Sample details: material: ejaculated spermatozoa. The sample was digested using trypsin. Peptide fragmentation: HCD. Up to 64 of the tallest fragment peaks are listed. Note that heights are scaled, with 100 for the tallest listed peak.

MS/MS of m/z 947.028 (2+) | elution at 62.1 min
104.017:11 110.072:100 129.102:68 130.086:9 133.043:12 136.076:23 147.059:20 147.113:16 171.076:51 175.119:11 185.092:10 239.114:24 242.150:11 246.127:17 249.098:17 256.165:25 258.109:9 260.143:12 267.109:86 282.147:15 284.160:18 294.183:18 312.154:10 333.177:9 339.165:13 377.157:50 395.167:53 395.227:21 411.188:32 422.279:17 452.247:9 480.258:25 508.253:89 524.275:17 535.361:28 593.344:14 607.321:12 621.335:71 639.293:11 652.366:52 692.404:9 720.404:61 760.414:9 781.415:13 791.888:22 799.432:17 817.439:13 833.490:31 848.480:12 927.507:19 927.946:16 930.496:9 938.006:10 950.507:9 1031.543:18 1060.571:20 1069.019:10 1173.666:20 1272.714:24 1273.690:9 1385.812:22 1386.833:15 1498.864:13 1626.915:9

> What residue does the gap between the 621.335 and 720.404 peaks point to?
Peak-to-peak difference 99.069; matches valine (V), residue mass 99.068.

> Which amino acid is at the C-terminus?
Lysine (K).

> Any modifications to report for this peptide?
No, none to report.

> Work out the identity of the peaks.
{"110.072": "imm(H)", "129.102": "y1-H2O", "130.086": "y1-NH3", "147.113": "y1", "239.114": "a2", "242.150": "internal-QI", "249.098": "b2-H2O", "258.109": "internal-EQ", "267.109": "b2", "294.183": "y2", "377.157": "b3-H2O", "395.167": "b3", "411.188": "internal-DPPT", "422.279": "y3", "480.258": "a4", "508.253": "b4", "524.275": "internal-PPTDL", "535.361": "y4", "593.344": "a5", "621.335": "b5", "652.366": "internal-PPTDLK", "720.404": "b6", "833.490": "b7", "848.480": "y7", "930.496": "b8-H2O", "938.006": "prec-H2O^2+", "1060.571": "y9", "1173.666": "y10", "1272.714": "y11", "1385.812": "y12", "1498.864": "y13"}

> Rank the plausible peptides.
HEQILVLDPPTDLKFK
Chance of being right: 99%

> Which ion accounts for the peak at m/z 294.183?
Assignment for m/z 294.183: y2, i.e. the last 2 residues (FK), charge 1+.